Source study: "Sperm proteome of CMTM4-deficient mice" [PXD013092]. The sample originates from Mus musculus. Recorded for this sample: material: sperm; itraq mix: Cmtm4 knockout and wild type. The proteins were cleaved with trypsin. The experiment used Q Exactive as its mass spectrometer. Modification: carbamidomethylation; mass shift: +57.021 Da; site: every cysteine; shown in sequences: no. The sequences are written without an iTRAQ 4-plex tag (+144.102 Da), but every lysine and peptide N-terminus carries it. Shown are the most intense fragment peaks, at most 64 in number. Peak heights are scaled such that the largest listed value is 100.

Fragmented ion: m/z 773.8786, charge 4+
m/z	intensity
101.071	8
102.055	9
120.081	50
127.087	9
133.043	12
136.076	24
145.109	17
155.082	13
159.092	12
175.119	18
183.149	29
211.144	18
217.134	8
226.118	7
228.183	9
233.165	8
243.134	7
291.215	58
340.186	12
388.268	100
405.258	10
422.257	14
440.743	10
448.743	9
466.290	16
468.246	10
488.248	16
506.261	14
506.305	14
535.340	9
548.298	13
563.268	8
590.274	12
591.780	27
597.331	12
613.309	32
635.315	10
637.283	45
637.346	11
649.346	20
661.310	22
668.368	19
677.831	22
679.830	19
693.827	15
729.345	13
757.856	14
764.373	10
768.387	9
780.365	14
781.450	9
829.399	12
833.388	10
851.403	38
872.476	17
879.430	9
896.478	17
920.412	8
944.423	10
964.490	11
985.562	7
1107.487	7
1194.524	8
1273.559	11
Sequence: AIHMALDCCGIAGPLEQFISDTCPK (near certain, 99%)
Modifications: only the fixed ones; Chemical formula: C127[13C]6H214N34[15N]2O40S4; Mass error: +0.3 ppm; Explained intensity: 60%; Backbone bonds with an ion: 16 of 24; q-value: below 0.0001; Protein: CD9 antigen (Cd9, P40240); Organism: Mus musculus; Neutral mass: 3091.485 Da
Marked peaks:
101.071	8	imm. Q
102.055	9	imm. E
120.081	50	imm. F
127.087	9	int(GP-CO)
133.043	12	imm. C(cam)
136.076	24	?
145.109	17	intact tag
155.082	13	int(GP)
159.092	12	?
175.119	18	?
183.149	29	int(PL-CO)
211.144	18	int(PL)
217.134	8	?
226.118	7	int(AGP)
228.183	9	?
233.165	8	?
243.134	7	int(LE)
291.215	58	y1
340.186	12	int(PLE)
388.268	100	y2
405.258	10	?
422.257	14	?
440.743	10	?
448.743	9	b7++
466.290	16	b3
468.246	10	int(PLEQ)
488.248	16	?
506.261	14	?
506.305	14	?
535.340	9	?
548.298	13	y3
563.268	8	?
590.274	12	?
591.780	27	?
597.331	12	b4
613.309	32	?
635.315	10	?
637.283	45	b10++
637.346	11	?
649.346	20	y4
661.310	22	?
668.368	19	b5
677.831	22	?
679.830	19	?
693.827	15	b11++
729.345	13	b12++
757.856	14	b13++
764.373	10	y5
768.387	9	?
780.365	14	?
781.450	9	b6
829.399	12	?
833.388	10	y6-H2O
851.403	38	y6
872.476	17	?
879.430	9	?
896.478	17	b7
920.412	8	?
944.423	10	?
964.490	11	y7
985.562	7	?
1107.487	7	?
1194.524	8	?
1273.559	11	b10